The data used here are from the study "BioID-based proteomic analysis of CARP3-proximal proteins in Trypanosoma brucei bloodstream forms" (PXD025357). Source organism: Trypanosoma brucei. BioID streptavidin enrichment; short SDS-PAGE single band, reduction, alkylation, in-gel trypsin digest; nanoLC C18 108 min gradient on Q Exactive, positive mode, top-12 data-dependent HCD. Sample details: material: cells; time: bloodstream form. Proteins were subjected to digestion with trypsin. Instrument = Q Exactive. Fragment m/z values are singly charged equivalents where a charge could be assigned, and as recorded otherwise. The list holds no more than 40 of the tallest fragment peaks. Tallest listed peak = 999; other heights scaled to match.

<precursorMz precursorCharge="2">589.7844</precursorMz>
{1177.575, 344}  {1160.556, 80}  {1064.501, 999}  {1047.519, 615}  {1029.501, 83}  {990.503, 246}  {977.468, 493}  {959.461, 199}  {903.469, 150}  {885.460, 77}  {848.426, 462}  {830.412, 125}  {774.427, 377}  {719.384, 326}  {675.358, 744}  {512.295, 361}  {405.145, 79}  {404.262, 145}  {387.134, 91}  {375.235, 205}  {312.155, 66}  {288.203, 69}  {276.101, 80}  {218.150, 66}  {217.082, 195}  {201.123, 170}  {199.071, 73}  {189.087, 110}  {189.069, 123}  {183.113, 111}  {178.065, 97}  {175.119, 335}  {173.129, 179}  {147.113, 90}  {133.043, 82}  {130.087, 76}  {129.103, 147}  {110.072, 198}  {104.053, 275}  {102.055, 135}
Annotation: y5+ (675.358), y9+ (1047.519), y6+ (774.427), y4+ (512.295), y1+ (175.119), imm(M) (104.053), y8+ (990.503), y3+ (375.235), imm(H) (110.072), SE internal (217.082), SL-CO internal (173.129), SL internal (201.123), y7+ (903.469), imm(E) (102.055), b2+ (189.069), SL-H2O internal (183.113), SE-CO internal (189.087), b4-H2O+ (387.134), b3+ (276.101), b4+ (405.145), y7-H2O+ (885.460), SE-H2O internal (199.071), y2+ (288.203)
Sequences that fit:
1) MGSEVYHSLR, almost certain, 99%
Elemental formula: C50H79N15O16S | Precursor error: -0.6 ppm | Source protein: phosphopyruvate hydratase (Tb10.70.4740, Q38BV6) | Organism: Trypanosoma brucei | Measured neutral mass: 1177.554 Da | Order taken from the database: none